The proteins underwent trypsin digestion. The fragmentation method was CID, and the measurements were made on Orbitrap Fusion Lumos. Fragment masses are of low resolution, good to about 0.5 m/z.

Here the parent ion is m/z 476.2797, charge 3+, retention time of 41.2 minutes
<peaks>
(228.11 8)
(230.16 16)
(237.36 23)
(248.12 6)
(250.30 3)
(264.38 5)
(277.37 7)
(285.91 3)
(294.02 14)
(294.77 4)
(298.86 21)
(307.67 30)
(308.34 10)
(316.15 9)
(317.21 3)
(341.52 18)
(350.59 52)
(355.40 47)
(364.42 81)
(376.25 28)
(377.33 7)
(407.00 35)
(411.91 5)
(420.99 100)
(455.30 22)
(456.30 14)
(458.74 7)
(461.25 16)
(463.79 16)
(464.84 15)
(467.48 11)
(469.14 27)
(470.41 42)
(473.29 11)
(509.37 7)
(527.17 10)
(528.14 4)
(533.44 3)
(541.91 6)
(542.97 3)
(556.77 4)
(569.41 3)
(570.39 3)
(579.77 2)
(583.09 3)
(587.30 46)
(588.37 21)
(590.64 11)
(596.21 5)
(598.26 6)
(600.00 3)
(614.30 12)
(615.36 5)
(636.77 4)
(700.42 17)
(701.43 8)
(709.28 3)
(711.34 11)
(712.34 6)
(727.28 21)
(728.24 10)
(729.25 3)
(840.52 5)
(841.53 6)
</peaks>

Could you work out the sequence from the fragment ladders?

Taking the precursor at m/z 476.2797 with its charge of 3+, we get a neutral mass of 1425.817 Da.

Reading from the C-terminal end, the y series starts at water plus a proton (19.018):
y1 376.25: +357.23 = K(+229.16)
y2 473.29: +97.04 = P
y3 587.30: +114.01 = N
y4 700.42: +113.12 = L/I
The gap from the last y ion to the whole peptide (MH+) is 726.40, which corresponds to a gap, not read here

b series read N-terminus first; origin at a proton (1.007):
b2 527.17: +526.16 = a gap that may be C(+57.02) + H, after taking off the terminal +229.16 (this step gives no order)
b3 614.30: +87.13 = S
b4 727.28: +112.98 = L/I
b5 840.52: +113.24 = L/I
Taking water and the last b ion from MH+ leaves 568.29 = a gap, not read here

These steps get as far as {526.16}SLLNPK(+229.16), leaving the gaps open. Each L may be isoleucine.

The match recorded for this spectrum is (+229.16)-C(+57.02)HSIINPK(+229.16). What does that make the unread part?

The gap of 526.16 is (+229.16)-C(+57.02)H, calculated 526.252.
The whole peptide comes to 1425.817 Da, against 1425.817 measured.

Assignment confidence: 99%
Fragment matches:
237.36	y2++
307.67	b3++
350.59	y4++
355.40	b4-H2O++
364.42	b4++
376.25	y1
377.33	y1 13C
407.00	y5++
420.99	b5++
455.30	y2-H2O
470.41	prec-H2O+++
473.29	y2
527.17	b2
528.14	b2 13C
587.30	y3
588.37	y3 13C
596.21	b3-H2O
614.30	b3
615.36	b3 13C
700.42	y4
701.43	y4 13C
727.28	b4
728.24	b4 13C
840.52	b5